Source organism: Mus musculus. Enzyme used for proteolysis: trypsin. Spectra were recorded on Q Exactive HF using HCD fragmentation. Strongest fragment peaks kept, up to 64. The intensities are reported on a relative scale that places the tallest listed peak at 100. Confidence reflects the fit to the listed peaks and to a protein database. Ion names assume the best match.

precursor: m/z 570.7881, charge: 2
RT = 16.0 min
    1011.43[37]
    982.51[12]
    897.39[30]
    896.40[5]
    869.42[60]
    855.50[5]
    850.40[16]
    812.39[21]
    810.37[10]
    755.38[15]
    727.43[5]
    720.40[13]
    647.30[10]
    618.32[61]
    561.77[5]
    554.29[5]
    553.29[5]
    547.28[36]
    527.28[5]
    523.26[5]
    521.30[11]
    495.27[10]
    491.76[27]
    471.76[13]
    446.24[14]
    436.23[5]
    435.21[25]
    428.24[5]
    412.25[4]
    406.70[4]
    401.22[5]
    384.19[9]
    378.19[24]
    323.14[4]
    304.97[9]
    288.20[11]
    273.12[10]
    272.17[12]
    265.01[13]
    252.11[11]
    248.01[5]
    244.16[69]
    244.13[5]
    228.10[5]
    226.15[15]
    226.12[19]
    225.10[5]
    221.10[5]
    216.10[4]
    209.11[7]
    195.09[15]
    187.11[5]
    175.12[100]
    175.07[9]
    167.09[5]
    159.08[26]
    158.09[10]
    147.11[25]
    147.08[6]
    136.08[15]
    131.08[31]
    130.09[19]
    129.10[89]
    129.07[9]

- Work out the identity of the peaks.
  - 175.12: y1
- 446.24: y4
- 547.28: y5
- 618.32: y6
- 755.38: y7
- 378.19: y7++
- 812.39: y8
- 406.70: y8++
- 869.42: y9
- 435.21: y9++
- 982.51: y10
- 491.76: y10++
- 527.28: y11++
- 159.08: b2
- 523.26: b6
- 158.09: y1-NH3
- 273.12: y2-NH3
- 131.08: a2
- 244.16: a3
- 495.27: a6
- 167.09: internal GH-CO
- 195.09: internal GH
- 252.11: internal GGH
- 323.14: internal GGHA

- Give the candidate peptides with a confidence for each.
  SALGGHATGVDR
Confidence in the match: 0.99
Also possible: nothing close

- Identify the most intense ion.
  Peak m/z 175.12 -> y1: the last residue (R), charge 1+.

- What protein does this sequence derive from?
  SEC23-interacting protein (Sec23ip, Q6NZC7), residues 500 to 511.